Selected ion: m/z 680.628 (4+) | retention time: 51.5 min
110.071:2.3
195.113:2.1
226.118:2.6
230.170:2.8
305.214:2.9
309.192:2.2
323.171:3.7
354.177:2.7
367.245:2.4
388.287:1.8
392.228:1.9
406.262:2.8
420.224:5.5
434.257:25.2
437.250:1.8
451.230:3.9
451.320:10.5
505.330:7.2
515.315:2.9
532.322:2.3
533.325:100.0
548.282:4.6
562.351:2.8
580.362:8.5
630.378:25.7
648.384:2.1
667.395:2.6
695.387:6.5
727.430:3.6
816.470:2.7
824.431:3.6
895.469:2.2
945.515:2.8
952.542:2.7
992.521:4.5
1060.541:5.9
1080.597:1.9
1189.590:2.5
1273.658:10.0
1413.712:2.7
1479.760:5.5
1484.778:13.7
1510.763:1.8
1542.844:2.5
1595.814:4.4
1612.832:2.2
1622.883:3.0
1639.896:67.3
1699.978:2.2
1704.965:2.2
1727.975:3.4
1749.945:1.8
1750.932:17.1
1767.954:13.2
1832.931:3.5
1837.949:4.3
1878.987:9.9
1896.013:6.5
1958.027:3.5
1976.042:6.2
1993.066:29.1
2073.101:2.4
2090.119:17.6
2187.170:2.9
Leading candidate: (+304.21)-EVPPPQQPLRPPSPAEDEK(+304.21)
Confidence: almost certain, 99%
Modified residues: a TMTpro tag on the N-terminus and a TMTpro tag on K19
Calculated monoisotopic mass: 2718.4838 Da
Backbone bonds with an ion: 15 of 18
Fragment ions:
110.071:2.3 [n/a]
195.113:2.1 [int PP]
226.118:2.6 [int PQ]
230.170:2.8 [n/a]
305.214:2.9 [intact tag]
309.192:2.2 [n/a]
323.171:3.7 [int PPQ]
354.177:2.7 [int PQQ]
367.245:2.4 [int PLR]
388.287:1.8 [n/a]
392.228:1.9 [n/a]
406.262:2.8 [a1]
420.224:5.5 [int PPPQ]
434.257:25.2 [b1]
437.250:1.8 [n/a]
451.230:3.9 [int PPQQ]
451.320:10.5 [y1]
505.330:7.2 [a2]
515.315:2.9 [b2-H2O]
532.322:2.3 [n/a]
533.325:100.0 [b2]
548.282:4.6 [int PPPQQ]
562.351:2.8 [y2-H2O]
580.362:8.5 [y2]
630.378:25.7 [b3]
648.384:2.1 [int PLRPPS]
667.395:2.6 [n/a]
695.387:6.5 [y3]
727.430:3.6 [b4]
816.470:2.7 [n/a]
824.431:3.6 [y4]
895.469:2.2 [y5]
945.515:2.8 [n/a]
952.542:2.7 [b6]
992.521:4.5 [y6]
1060.541:5.9 [n/a]
1080.597:1.9 [b7]
1189.590:2.5 [n/a]
1273.658:10.0 [y9]
1413.712:2.7 [n/a]
1479.760:5.5 [n/a]
1484.778:13.7 [n/a]
1510.763:1.8 [n/a]
1542.844:2.5 [y11]
1595.814:4.4 [n/a]
1612.832:2.2 [n/a]
1622.883:3.0 [y12-NH3]
1639.896:67.3 [y12]
1699.978:2.2 [a13]
1704.965:2.2 [n/a]
1727.975:3.4 [b13]
1749.945:1.8 [y13-H2O]
1750.932:17.1 [y13-NH3]
1767.954:13.2 [y13]
1832.931:3.5 [n/a]
1837.949:4.3 [n/a]
1878.987:9.9 [y14-NH3]
1896.013:6.5 [y14]
1958.027:3.5 [n/a]
1976.042:6.2 [y15-NH3]
1993.066:29.1 [y15]
2073.101:2.4 [y16-NH3]
2090.119:17.6 [y16]
2187.170:2.9 [y17]

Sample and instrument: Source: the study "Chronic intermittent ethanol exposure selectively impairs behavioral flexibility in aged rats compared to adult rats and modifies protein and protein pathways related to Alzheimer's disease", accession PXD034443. Sampled organism(s): Rattus norvegicus. The sample: material: hippocampus; time: young adult (8 weeks old at start); tmt mix: ethanol gavage and water gavage rats; fraction: 18. Enzymatic digestion was performed using trypsin. Run on Q Exactive HF.